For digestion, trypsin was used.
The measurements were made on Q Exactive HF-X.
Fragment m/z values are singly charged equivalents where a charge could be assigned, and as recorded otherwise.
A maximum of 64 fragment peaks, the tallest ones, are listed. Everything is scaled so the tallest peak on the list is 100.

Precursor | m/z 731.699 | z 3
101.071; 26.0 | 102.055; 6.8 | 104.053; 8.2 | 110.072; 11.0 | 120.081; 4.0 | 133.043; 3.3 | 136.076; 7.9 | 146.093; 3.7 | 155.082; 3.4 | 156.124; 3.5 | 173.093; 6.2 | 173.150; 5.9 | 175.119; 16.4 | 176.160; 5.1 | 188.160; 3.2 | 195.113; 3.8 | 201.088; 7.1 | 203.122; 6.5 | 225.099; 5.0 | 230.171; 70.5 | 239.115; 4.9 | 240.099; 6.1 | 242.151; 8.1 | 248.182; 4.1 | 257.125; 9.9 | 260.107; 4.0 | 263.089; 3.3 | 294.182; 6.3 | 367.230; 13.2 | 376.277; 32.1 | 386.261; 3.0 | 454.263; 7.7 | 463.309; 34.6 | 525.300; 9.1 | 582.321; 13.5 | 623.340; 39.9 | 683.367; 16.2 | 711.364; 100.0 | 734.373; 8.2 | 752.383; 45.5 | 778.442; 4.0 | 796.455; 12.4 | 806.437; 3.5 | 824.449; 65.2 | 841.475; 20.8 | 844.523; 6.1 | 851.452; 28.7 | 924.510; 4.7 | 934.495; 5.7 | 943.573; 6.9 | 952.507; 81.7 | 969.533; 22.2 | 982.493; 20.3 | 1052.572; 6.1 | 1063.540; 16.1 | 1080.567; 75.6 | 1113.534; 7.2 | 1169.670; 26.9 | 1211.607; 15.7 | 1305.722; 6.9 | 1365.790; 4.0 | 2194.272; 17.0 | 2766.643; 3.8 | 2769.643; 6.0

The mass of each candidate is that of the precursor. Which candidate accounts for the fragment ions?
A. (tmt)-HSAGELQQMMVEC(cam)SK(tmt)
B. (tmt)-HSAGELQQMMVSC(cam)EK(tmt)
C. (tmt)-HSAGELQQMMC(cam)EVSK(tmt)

A: (tmt)-HSAGELQQMMVEC(cam)SK(tmt).

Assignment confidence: confident, 99%
Marked peaks:
m/z 376.277: y1
m/z 463.309: y2
m/z 623.340: y3
m/z 752.383: y4
m/z 851.452: y5
m/z 982.493: y6
m/z 1113.534: y7
m/z 367.230: b1
m/z 454.263: b2
m/z 525.300: b3
m/z 582.321: b4
m/z 711.364: b5
m/z 824.449: b6
m/z 952.507: b7
m/z 1080.567: b8
m/z 1211.607: b9
m/z 734.373: y4-H2O
m/z 806.437: b6-H2O
m/z 934.495: b7-H2O
m/z 1063.540: b8-NH3
m/z 683.367: a5
m/z 796.455: a6
m/z 924.510: a7
m/z 1052.572: a8
m/z 242.151: int LQ
m/z 257.125: int QQ
m/z 260.107: int QM
m/z 263.089: int MM
m/z 101.071: imm. Q
m/z 102.055: imm. E
m/z 104.053: imm. M
m/z 110.072: imm. H
m/z 133.043: imm. C(cam)
m/z 230.171: whole tag